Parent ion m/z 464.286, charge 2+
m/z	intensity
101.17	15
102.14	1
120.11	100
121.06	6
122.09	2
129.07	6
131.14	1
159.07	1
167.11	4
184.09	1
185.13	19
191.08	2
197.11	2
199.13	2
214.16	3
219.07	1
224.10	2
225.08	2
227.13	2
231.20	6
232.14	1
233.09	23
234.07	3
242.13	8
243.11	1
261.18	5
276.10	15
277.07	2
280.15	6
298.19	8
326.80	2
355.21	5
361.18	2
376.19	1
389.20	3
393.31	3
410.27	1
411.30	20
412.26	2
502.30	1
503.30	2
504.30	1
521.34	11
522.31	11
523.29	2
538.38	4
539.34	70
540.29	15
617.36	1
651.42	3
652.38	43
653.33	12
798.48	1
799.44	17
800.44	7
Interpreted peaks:
a2	101.17
F immonium	120.11
b2	129.07
y1-H2O	167.11
y1	185.13
b3	276.10
y2-H2O	280.15
y2	298.19
b4	389.20
y3-H2O	393.31
y3	411.30
y3 13C	412.26
y4-H2O	521.34
y4-NH3	522.31
y4-NH3 13C	523.29
y4	539.34
y4 13C	540.29
y5	652.38
y5 13C	653.33
y6	799.44
y6 13C	800.44
ID: GAFIQLLR[+10.0083]
Estimated probability: 0.99
Modified residues: a heavy SILAC label on R8 | Matched intensity: 79% | From protein: Nucleolar GTP-binding protein 2 (GNL2, Q13823) | Position in protein: 292-299 | Organism: Homo sapiens

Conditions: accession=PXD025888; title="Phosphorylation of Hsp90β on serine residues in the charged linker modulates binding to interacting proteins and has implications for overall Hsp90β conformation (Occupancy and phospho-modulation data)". This one is from Homo sapiens. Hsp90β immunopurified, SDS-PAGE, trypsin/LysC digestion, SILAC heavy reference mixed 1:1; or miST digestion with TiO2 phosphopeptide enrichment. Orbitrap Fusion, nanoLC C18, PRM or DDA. Acquisition was done on Orbitrap Fusion. Fragment m/z values are accurate only to about 0.5.